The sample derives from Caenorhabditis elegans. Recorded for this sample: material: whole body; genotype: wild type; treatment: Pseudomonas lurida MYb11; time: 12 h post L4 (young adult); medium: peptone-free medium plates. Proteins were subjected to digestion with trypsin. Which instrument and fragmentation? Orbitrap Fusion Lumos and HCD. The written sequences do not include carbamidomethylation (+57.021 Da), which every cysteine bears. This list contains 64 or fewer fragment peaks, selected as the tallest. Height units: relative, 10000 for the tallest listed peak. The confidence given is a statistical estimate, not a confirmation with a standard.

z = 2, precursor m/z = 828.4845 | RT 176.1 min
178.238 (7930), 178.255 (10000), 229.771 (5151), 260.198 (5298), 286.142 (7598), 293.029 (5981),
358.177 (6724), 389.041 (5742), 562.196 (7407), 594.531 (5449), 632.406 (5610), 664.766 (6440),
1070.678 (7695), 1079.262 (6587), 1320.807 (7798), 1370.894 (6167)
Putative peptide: (pyro)-QFVVEGLTALEILLK, 60%
Observed mass: 1654.954 Da
Identified fragments: 260.198 y2; 358.177 b3; 1070.678 y10